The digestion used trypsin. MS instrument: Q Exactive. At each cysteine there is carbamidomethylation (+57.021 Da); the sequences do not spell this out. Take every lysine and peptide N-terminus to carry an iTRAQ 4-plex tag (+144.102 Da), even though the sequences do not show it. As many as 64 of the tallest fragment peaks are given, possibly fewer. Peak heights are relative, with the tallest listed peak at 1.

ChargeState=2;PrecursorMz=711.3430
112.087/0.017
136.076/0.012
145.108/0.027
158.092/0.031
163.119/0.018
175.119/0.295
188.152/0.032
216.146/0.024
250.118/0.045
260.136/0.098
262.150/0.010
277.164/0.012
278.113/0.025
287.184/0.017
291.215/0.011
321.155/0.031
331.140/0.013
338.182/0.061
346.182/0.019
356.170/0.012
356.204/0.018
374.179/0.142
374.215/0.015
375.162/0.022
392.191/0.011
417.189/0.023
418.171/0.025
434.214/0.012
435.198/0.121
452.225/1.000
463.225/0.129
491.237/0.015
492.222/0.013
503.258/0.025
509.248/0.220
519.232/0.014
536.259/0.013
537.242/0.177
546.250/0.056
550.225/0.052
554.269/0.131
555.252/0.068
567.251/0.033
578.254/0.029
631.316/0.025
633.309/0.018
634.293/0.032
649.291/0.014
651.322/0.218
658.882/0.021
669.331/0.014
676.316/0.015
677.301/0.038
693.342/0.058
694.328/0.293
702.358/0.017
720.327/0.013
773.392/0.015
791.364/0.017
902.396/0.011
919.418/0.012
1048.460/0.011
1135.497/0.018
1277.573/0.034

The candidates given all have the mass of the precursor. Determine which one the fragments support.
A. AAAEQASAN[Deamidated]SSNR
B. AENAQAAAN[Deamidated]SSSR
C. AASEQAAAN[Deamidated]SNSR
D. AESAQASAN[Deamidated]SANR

AASEQAAAN[Deamidated]SNSR, option C. The b and y ion matches total 8 for A, 3 for B, 17 for C and 8 for D.

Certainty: confident
Peaks accounted for: [(112.087, "R-NH3 immonium"), (145.108, "cleaved tag"), (158.092, "y1-NH3"), (175.119, "y1"), (188.152, "a1"), (216.146, "b1"), (262.150, "y2"), (287.184, "b2"), (356.204, "b3-H2O"), (374.215, "b3"), (463.225, "y4"), (503.258, "b4"), (578.254, "y5"), (631.316, "b5"), (649.291, "y6"), (702.358, "b6"), (720.327, "y7"), (773.392, "b7"), (791.364, "y8"), (902.396, "y9-NH3"), (919.418, "y9"), (1048.460, "y10"), (1135.497, "y11")]